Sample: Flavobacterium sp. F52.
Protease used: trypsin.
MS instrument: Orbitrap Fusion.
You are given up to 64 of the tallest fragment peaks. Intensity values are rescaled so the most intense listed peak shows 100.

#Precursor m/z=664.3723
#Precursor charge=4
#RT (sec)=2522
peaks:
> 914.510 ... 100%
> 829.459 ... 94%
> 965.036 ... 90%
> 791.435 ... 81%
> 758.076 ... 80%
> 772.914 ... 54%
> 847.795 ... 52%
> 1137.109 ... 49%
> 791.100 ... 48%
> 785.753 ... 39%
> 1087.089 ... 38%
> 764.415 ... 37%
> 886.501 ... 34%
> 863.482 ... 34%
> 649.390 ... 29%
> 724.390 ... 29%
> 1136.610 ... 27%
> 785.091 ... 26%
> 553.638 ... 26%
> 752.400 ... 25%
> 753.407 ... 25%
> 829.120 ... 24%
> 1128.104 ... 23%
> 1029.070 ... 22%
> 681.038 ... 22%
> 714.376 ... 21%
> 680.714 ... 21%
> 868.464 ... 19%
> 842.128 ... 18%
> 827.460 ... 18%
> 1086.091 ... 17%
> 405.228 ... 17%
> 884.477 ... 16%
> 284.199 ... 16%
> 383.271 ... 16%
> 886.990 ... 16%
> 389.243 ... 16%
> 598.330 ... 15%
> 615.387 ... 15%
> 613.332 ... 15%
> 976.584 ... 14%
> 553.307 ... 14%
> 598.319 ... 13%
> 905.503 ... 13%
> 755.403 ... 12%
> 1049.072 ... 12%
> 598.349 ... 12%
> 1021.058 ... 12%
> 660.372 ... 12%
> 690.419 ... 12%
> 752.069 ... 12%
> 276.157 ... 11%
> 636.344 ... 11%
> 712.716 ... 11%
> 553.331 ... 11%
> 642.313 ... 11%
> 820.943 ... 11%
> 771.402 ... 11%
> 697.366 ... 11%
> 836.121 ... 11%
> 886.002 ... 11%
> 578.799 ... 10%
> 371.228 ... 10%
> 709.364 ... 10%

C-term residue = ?
Lysine, K.

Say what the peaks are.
[(276.157, "y2"), (284.199, "b3"), (371.228, "y3-H2O"), (383.271, "b4"), (389.243, "y3"), (553.307, "y14 3+"), (553.638, "y14 3+ M+1"), (598.349, "b6"), (649.390, "y5"), (724.390, "y19 3+"), (758.076, "y20 3+"), (764.415, "y6"), (772.914, "y13 2+"), (791.100, "y21 3+"), (791.435, "y21 3+ M+1"), (820.943, "y14-NH3 2+"), (827.460, "b8"), (829.459, "y14 2+"), (847.795, "y23 3+"), (863.482, "y7"), (884.477, "b9"), (886.002, "y15 2+"), (905.503, "y16-H2O 2+"), (914.510, "y16 2+"), (965.036, "y17 2+"), (976.584, "y8"), (1029.070, "y18 2+"), (1086.091, "y19 2+"), (1128.104, "y20-NH3 2+"), (1136.610, "y20 2+"), (1137.109, "y20 2+ M+1")]

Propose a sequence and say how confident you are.
IGIVTNQTGILSDKTHLVDFLLEK
Match probability: 0.99